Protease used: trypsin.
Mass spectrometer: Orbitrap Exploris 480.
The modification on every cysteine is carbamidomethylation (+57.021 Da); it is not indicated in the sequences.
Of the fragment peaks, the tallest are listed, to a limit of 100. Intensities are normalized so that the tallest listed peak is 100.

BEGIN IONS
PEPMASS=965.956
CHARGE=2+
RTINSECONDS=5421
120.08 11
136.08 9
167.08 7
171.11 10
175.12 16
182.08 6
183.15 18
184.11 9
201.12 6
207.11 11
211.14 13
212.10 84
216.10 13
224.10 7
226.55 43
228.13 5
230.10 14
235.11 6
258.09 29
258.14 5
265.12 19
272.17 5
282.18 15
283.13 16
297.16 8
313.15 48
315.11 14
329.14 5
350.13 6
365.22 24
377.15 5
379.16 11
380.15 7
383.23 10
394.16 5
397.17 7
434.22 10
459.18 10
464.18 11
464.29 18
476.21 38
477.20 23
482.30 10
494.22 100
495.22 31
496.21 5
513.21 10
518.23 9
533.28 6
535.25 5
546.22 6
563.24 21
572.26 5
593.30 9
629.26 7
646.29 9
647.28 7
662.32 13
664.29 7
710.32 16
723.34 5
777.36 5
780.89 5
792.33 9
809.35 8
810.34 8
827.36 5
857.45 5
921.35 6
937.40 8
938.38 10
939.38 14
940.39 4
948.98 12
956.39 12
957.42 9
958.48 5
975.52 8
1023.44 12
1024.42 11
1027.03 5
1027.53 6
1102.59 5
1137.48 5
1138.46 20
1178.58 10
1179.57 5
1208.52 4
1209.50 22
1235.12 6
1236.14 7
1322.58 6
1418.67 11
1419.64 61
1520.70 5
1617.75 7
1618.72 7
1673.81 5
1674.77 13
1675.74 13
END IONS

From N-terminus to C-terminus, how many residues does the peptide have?
17 residues long.

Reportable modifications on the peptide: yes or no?
No, there is none to report.

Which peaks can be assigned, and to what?
m/z 120.08: imm(F)
m/z 136.08: imm(Y)
m/z 182.08: y1
m/z 207.11: a2
m/z 235.11: b2
m/z 265.12: y2-H2O
m/z 282.18: int. PIA
m/z 283.13: y2
m/z 313.15: int. PNT
m/z 329.14: int. DNV
m/z 350.13: b3
m/z 377.15: int. FDN
m/z 379.16: y3-H2O
m/z 380.15: y3-NH3
m/z 383.23: int. PIAT
m/z 394.16: int. TYE
m/z 397.17: y3
m/z 464.18: b4
m/z 476.21: y4-H2O
m/z 477.20: y4-NH3
m/z 482.30: int. PIATV
m/z 494.22: y4
m/z 535.25: a5
m/z 546.22: b5-NH3
m/z 563.24: b5
m/z 646.29: b6-H2O
m/z 664.29: b6
m/z 809.35: b7-H2O
m/z 810.34: b7-NH3
m/z 827.36: b7
m/z 938.38: b8-H2O
m/z 939.38: b8-NH3
m/z 956.39: b8
m/z 958.48: y9-NH3
m/z 975.52: y9

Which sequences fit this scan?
{"SFDNVTYEPIATVPNTY": 0.99}

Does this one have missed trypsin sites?
None.

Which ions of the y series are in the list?
y1, y2, y3, y4 and y9.

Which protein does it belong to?
Uncharacterized protein (Ferpe_1343, H9UD27), residues 585 to 601.

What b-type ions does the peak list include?
b2, b3, b4, b5, b6, b7 and b8.